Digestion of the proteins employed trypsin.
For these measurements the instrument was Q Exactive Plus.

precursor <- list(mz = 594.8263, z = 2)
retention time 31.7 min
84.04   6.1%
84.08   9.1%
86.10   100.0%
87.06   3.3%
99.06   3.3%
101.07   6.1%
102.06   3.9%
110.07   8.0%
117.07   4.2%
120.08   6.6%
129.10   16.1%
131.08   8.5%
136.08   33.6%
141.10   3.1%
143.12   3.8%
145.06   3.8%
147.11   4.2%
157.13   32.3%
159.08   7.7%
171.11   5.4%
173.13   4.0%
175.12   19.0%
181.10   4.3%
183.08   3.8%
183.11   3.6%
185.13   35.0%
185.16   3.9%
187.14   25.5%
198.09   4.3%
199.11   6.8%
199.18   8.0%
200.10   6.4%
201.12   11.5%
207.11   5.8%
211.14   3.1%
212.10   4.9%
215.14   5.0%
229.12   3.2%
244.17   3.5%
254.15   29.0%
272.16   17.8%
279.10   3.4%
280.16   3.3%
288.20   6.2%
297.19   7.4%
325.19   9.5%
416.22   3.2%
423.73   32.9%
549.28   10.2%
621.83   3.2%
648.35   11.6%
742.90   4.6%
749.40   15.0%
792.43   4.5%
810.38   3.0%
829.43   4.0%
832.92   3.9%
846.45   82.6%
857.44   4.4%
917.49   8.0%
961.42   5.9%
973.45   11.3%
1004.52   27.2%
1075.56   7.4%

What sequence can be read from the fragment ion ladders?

The precursor sits at m/z 594.8263 with charge 2+, so the neutral mass is 1187.638 Da.

In the y series, reading runs from the C-terminus and begins at water plus a proton (19.018):
y1 175.12: +156.10 = R
y2 288.20: +113.08 = L/I
y4 549.28: +261.08 = a gap (could be C(+57.02) + T, or M(+15.99) + N, in either order)
y5 648.35: +99.07 = V
y6 749.40: +101.05 = T
y7 846.45: +97.05 = P
y8 917.49: +71.04 = A
y9 1004.52: +87.03 = S
y10 1075.56: +71.04 = A
Whole peptide (MH+) minus the last y ion: 113.09 = L/I

Take a proton (1.007) as the start and read the b series from the N-terminus:
b2 185.13: +184.12 = a gap (could be A + L/I, in either order)
b3 272.16: +87.03 = S

Sequence with mass gaps: LASAPTV[gap 261.08]LR. I and L are not distinguished.

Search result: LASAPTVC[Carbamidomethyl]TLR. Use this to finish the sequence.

- C[Carbamidomethyl]T: calculated 261.078, observed 261.08
Peptide mass: 1187.633 Da (calculated).

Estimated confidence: high, 99%
Explained peaks: 86.10: immonium L/I, 131.08: internal-AS-CO, 157.13: a2, 159.08: internal-AS, 171.11: internal-PT-CO, 173.13: internal-TV-CO, 175.12: y1, 181.10: internal-PT-H2O, 183.11: internal-TV-H2O, 185.13: b2, 187.14: internal-TL-CO, 199.11: internal-PT, 201.12: internal-TV, 215.14: internal-TL, 244.17: a3, 254.15: b3-H2O, 272.16: b3, 288.20: y2, 325.19: b4-H2O, 423.73: y7(2+), 549.28: y4, 648.35: y5, 749.40: y6, 829.43: y7-NH3, 846.45: y7, 917.49: y8, 1004.52: y9, 1075.56: y10